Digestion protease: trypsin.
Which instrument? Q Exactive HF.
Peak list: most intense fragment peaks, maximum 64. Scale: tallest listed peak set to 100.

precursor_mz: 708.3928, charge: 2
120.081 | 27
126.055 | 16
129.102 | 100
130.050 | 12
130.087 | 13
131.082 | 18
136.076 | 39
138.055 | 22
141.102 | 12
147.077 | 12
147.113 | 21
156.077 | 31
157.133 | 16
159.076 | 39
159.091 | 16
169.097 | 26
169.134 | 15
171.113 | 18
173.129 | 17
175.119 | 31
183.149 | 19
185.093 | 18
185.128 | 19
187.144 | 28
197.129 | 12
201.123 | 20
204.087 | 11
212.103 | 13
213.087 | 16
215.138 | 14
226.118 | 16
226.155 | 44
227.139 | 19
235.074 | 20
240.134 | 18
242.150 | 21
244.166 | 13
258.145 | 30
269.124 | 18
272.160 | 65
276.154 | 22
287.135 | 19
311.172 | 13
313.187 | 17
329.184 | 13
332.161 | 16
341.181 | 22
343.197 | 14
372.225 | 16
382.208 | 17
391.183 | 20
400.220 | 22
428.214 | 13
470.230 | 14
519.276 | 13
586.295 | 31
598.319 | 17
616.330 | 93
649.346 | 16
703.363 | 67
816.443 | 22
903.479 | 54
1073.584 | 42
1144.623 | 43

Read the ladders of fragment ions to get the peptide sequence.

Precursor m/z = 708.3928, charge = 2+, neutral mass = 1414.771 Da.

Stepping through the y ions from the C-terminus, beginning from water plus a proton (19.018):
y1 147.113: +128.095 = K
y2 276.154: +129.041 = E
y3 391.183: +115.029 = D
y4 519.276: +128.093 = K
y5 616.330: +97.054 = P
y6 703.363: +87.033 = S
y7 816.443: +113.080 = L/I
y8 903.479: +87.036 = S
y10 1073.584: +170.105 = a mass that would fit A + V, or G + L/I
y11 1144.623: +71.039 = A
How far from the last y ion to MH+? 271.16 = an unread stretch

Reading the b ions from the N-terminus, with a proton (1.007) as the start:
b2 159.076: +158.069 = a mass that would fit A + S, or G + T
b3 272.160: +113.084 = L/I
b4 343.197: +71.037 = A
b5 400.220: +57.023 = G

The complement of y 903.479 lies 113.09 from b 400.220: L/I

What the steps support is (158.069 Da)LAGLSLSPKDEK; they leave the rest open. Read L as L or I.

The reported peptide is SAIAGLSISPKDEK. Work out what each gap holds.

SA weighs 158.069, for the gap of 158.069.
The peptide's calculated mass is 1414.767 Da.

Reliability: 0.99
Labelled peaks: 129.102 -> y1-H2O, 130.087 -> y1-NH3, 131.082 -> a2, 147.113 -> y1, 157.133 -> AI-CO internal, 159.076 -> b2, 171.113 -> GL internal, 173.129 -> LS-CO internal, 185.093 -> SP internal, 185.128 -> AI internal, 201.123 -> LS internal, 226.155 -> PK internal, 242.150 -> IAG internal, 244.166 -> a3, 258.145 -> y2-H2O, 272.160 -> b3, 276.154 -> y2, 313.187 -> SPK internal, 329.184 -> AGLS internal, 341.181 -> PKD internal, 343.197 -> b4, 372.225 -> a5, 382.208 -> b5-H2O, 391.183 -> y3, 400.220 -> b5, 428.214 -> SPKD internal, 519.276 -> y4, 598.319 -> y5-H2O, 616.330 -> y5, 703.363 -> y6, 816.443 -> y7, 903.479 -> y8, 1073.584 -> y10, 1144.623 -> y11